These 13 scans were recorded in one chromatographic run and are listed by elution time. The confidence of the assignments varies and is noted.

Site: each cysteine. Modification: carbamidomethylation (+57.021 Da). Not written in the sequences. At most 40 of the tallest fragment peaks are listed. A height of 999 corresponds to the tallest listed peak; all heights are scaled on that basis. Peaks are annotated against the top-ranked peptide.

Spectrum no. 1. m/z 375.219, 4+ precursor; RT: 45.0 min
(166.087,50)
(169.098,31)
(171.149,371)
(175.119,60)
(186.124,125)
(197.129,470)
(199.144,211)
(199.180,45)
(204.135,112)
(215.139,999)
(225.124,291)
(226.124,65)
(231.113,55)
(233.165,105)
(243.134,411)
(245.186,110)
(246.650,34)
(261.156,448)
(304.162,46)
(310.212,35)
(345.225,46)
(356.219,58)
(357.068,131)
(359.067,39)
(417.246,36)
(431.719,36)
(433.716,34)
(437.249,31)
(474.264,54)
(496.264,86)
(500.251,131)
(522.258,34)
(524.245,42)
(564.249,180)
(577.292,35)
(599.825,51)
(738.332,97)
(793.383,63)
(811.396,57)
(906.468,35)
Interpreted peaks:
y2	204.135
y3	261.156
y11++	599.825
b2	199.144
y2-H2O	186.124
b9-H2O++	496.264
a2	171.149
Matches:
1. VVVDKEHTTIIGGK via the M+2 peak [0.75]

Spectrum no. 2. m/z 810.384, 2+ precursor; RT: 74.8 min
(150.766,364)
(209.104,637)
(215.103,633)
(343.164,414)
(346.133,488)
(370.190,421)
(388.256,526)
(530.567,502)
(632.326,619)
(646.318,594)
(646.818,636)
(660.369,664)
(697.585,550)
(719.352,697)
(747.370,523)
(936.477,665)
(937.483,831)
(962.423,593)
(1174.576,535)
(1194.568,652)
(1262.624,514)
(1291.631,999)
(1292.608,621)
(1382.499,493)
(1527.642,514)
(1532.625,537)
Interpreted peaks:
y3	388.256
y6	660.369
y8	936.477
y10	1194.568
y11	1291.631
y11++	646.318
b2	215.103
y11++ 13C	646.818
Matches:
1. VDNPEEFQ[Deamidated]SGQQLK [0.85]
Cleavages seen: 6 of 13
Protein match: Large ribosomal subunit protein uL3 (rplC, O66431)
Position in protein: 86-99
Residues the ladder does not order: V1-D2, F7-Q8, S9-Q11, Q12-K14

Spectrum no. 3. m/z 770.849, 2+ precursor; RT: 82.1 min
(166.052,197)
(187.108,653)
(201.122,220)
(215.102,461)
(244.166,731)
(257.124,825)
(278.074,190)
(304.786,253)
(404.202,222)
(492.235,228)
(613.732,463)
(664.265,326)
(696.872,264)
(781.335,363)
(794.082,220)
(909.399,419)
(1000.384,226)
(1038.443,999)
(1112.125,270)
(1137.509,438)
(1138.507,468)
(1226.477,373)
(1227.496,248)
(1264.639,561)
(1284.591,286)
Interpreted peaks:
y7	781.335
y8	909.399
y9	1038.443
y10	1137.509
y11	1284.591
b3	257.124
y2-NH3	201.122
y10 13C	1138.507
Matches:
1. AGQFVEQFDDEGAK [0.90]
Cleavages seen: 5 of 13
Protein match: Hydrogenase small subunit (mbhS1, O66894)
Position in protein: 240-253
Termini: one end was not made by the enzyme
Residues the ladder does not order: A1-Q3, F8-K14

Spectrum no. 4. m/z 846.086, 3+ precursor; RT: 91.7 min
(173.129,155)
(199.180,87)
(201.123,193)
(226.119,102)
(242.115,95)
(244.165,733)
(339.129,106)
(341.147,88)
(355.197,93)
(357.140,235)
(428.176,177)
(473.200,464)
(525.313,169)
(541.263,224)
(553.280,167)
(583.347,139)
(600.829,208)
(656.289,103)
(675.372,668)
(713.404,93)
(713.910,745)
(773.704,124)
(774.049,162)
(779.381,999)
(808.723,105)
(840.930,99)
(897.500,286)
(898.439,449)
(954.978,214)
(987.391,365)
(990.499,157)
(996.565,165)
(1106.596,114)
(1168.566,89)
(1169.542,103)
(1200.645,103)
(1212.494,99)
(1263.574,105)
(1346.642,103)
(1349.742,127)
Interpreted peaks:
y2	244.165
y5	583.347
y8	897.500
y9	996.565
y12	1349.742
y12++	675.372
y15++	840.930
y16++	898.439
y17++	954.978
y18++	990.499
y22++	1168.566
y22+++	779.381
b2	201.123
b4	355.197
a2	173.129
int SPG	242.115
int DPQ	341.147
int PGSD	357.140
int PGSDA	428.176
int PGSDAI	541.263
Matches:
1. LSPGSDAIN[Deamidated]DTDPQQVGKEPLEPK [0.90]
Cleavages seen: 11 of 23
Protein match: Probable 2,3-bisphosphoglycerate-independent phosphoglycerate mutase (apgM, O66820)
Position in protein: 172-195
Residues the ladder does not order: L1-S2, P3-G4, S5-D6, D10-D12, P13-Q15, G17-E19, P20-E22, P23-K24

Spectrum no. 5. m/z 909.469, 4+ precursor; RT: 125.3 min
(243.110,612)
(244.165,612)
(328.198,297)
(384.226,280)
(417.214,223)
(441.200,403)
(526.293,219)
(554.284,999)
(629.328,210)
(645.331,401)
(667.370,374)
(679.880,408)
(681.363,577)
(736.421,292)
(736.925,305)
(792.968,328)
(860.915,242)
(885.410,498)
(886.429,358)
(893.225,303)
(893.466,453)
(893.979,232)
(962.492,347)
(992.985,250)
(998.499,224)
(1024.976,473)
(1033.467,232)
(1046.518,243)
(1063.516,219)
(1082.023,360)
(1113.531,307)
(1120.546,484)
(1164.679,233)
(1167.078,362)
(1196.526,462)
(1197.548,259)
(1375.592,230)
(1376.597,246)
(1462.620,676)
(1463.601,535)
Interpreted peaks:
y15++	860.915
y19++	1024.976
b4	384.226
b11	1164.679
b13++	679.880
b14++	736.421
b15++	792.968
y19-CH4SO++	992.985
b14++ 13C	736.925
Matches:
1. AIAQLKPDVEVHGLIGAAENM[Oxidation]PDGNAYRPDDVIK via the M+2 peak [0.60]

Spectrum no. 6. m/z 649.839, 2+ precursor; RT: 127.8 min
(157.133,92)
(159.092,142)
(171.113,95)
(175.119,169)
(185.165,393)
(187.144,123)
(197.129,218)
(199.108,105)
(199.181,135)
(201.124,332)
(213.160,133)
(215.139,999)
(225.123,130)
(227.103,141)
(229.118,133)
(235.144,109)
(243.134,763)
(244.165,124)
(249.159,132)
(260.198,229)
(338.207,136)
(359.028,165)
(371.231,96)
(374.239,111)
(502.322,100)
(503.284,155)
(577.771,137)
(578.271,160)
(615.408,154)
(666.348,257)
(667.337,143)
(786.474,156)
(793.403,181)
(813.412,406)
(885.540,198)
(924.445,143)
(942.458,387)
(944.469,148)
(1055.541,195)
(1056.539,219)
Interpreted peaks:
y2	260.198
y3	374.239
y4	503.284
y5	666.348
y6	813.412
y7	942.458
y8	1055.541
b2	243.134
b7	924.445
b2-H2O	225.123
b3-H2O	338.207
a2	215.139
y8 13C	1056.539
Matches:
1. ELLEFYENLK via the M+1 peak [0.99]
Cleavages seen: 7 of 9
Protein match: PLD phosphodiesterase domain-containing protein (aq_1852, O67704)
Position in protein: 129-138
Residues the ladder does not order: E1-L2, L9-K10

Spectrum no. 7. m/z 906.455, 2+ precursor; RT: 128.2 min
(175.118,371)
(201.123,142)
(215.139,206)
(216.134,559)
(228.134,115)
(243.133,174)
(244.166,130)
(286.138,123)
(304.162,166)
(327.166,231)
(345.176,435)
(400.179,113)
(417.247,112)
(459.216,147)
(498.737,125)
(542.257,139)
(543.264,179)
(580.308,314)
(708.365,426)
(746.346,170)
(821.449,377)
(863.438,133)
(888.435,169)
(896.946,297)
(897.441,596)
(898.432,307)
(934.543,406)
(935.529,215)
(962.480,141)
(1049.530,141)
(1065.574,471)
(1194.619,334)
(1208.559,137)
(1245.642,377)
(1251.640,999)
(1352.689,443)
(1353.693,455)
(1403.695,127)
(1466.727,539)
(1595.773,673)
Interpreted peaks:
y1	175.118
y2	304.162
y3	417.247
y4	580.308
y5	708.365
y6	821.449
y7	934.543
y8	1065.574
y9	1194.619
y10	1251.640
y11	1352.689
y12	1466.727
y13	1595.773
b2	216.134
b3	345.176
b4	459.216
b3-H2O	327.166
b5-H2O	542.257
b10-H2O++	543.264
prec-H2O++	896.946
prec-NH3++	897.441
int LE-CO	215.139
int LE	243.133
y11 13C	1353.693
Matches:
1. SKENTGEMLLQYLER via the M+1 peak [0.99]
Cleavages seen: 13 of 14
Protein match: Small ribosomal subunit protein uS4 (rpsD, O66484)
Position in protein: 84-98
Residues the ladder does not order: S1-K2

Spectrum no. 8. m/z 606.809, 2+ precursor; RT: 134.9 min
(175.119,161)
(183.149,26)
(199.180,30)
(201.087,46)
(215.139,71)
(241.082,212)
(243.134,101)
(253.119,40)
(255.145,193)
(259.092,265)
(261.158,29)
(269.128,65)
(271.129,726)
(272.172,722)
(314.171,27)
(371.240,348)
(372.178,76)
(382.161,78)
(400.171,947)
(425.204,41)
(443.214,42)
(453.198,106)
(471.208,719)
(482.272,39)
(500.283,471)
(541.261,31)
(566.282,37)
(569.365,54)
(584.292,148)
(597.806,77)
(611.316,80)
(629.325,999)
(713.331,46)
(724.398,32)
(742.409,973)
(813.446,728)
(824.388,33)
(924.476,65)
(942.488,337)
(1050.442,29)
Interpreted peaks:
y1	175.119
y2	272.172
y3	371.240
y4	500.283
y5	629.325
y6	742.409
y7	813.446
y8	942.488
b2	271.129
b3	400.171
b4	471.208
b5	584.292
b6	713.331
y2-NH3	255.145
y4-H2O	482.272
y5-H2O	611.316
y6-H2O	724.398
y8-H2O	924.476
b2-H2O	253.119
b3-H2O	382.161
b4-H2O	453.198
b5-H2O	566.282
a2	243.134
a3	372.178
a4	443.214
prec-H2O++	597.806
int EA	201.087
int EE-H2O	241.082
int EE	259.092
int EAL	314.171
Matches:
1. [Formyl]-IEEALEEVPR [0.85]
Cleavages seen: 8 of 9
Protein match: Pyruvate carboxylase c-terminal domain (pycA, O67484)
Position in protein: 342-351
Residues the ladder does not order: I1-E2

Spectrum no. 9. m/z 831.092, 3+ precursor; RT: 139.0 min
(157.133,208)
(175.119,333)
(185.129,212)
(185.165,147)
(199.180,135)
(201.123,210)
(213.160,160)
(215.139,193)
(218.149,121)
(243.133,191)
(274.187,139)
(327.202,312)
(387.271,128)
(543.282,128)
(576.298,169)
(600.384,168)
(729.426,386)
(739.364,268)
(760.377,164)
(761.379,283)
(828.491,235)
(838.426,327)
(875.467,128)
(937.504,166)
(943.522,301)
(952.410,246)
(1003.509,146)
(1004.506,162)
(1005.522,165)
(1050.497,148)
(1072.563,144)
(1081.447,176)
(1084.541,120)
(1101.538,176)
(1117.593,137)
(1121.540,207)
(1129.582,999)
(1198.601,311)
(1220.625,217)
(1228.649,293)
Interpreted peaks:
y5	576.298
y6	739.364
y7	838.426
y8	937.504
y11	1198.601
b2	213.160
b3	327.202
a2	185.165
Matches:
1. IVNVPGSSEYFVGGFVVYSNDLK via the M+1 peak [0.90]
Cleavages seen: 7 of 22
Protein match: CinA C-terminal domain-containing protein (aq_1996, O67801)
Position in protein: 107-129
Residues the ladder does not order: I1-V2, V4-V12, G13-F15, S19-K23

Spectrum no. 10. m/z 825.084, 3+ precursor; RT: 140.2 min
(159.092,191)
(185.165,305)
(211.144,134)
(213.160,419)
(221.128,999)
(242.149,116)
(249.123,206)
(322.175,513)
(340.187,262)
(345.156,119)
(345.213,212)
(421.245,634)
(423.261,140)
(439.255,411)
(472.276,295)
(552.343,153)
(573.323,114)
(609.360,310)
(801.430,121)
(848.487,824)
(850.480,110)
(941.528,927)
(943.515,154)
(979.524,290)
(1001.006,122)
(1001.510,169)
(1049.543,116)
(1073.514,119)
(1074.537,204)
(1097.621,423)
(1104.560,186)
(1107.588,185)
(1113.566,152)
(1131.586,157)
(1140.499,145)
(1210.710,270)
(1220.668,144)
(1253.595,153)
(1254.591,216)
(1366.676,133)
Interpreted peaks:
y3	423.261
y7	848.487
y8	979.524
y9	1107.588
y10	1220.668
b2	249.123
b9	1140.499
b10	1253.595
b11	1366.676
y18-NH3++	1104.560
a2	221.128
immonium W	159.092
b10 13C	1254.591
Matches:
1. TFQDLDHPWILQMPNTLYLK [0.90]
Cleavages seen: 7 of 19
Protein match: PUA domain-containing protein (aq_2071, O67850)
Position in protein: 365-384
Residues the ladder does not order: T1-F2, Q3-W9, P14-L17, Y18-K20

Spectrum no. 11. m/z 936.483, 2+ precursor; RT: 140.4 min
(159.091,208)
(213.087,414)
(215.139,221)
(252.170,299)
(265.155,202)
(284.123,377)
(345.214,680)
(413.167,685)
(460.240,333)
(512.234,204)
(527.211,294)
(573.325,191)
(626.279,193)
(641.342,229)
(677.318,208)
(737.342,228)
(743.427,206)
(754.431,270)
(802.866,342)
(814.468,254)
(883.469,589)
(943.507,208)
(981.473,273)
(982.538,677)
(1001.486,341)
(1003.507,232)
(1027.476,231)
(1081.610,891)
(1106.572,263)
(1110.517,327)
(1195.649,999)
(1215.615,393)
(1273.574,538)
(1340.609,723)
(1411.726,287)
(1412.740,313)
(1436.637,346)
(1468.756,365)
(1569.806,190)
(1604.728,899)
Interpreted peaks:
y7	1001.486
y9	1215.615
y11	1411.726
y12	1468.756
y13	1569.806
immonium W	159.091
y11 13C	1412.740
Matches:
1. GMLTGPVTILNWSYYR via the M+1 peak [0.80]

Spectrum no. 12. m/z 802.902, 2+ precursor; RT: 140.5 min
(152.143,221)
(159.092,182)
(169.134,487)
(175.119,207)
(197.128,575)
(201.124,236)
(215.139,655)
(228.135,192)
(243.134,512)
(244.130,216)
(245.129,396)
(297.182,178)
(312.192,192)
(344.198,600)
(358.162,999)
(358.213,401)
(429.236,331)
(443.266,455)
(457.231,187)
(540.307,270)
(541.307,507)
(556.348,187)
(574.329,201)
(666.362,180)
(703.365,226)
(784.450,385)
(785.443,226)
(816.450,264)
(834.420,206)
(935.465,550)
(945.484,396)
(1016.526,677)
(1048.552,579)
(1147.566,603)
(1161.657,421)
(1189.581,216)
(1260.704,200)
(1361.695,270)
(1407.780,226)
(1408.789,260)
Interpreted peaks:
y5	574.329
y6	703.365
y7	816.450
y8	945.484
y9	1016.526
y10	1147.566
b2	243.134
b3	358.162
b4	457.231
a2	215.139
a4	429.236
Matches:
1. LEDVMAEIENAIEK via the M+1 peak [0.99]
Cleavages seen: 8 of 13
Protein match: Uncharacterized protein aq_1631 (aq_1631, O67553)
Position in protein: 115-128
Residues the ladder does not order: L1-E2, N10-K14

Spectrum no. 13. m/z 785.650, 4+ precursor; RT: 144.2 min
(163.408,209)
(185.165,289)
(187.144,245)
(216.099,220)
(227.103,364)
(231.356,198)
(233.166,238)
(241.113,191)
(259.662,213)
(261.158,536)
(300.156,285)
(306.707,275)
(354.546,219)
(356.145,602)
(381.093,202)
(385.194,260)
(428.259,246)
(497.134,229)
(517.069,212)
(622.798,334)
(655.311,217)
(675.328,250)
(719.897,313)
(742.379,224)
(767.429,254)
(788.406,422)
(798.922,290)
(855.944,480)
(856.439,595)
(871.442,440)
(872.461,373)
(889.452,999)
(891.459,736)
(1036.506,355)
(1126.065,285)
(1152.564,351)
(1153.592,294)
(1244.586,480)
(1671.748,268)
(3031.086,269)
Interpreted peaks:
y2	261.158
y9	1036.506
y15++	855.944
y16++	891.459
b6	675.328
b7	788.406
b8	889.452
b11	1244.586
b11++	622.798
b8-H2O	871.442
int IAD	300.156
int PEE	356.145
y15++ 13C	856.439
Matches:
1. FGYHGLLTPEEIADIVAYLHDPESPINK via the M+1 peak [0.90]
Cleavages seen: 8 of 27
Protein match: Uncharacterized lipoprotein aq_1806 (aq_1806, O67672)
Position in protein: 179-206
Residues the ladder does not order: F1-L6, P9-E11, D14-L19, H20-I26, N27-K28

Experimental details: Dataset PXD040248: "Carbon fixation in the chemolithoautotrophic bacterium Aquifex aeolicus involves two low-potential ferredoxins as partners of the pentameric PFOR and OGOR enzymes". The sample was sourced from Aquifex aeolicus. Sample details: strain: VF5; material: cells; medium: SME mineral medium with thiosulfate under H2/CO2; time: late exponential phase; extract: total protein extract (5% SDS), S-Trap digestion. Protease used: trypsin. Instrument = Q Exactive; fragmentation = HCD.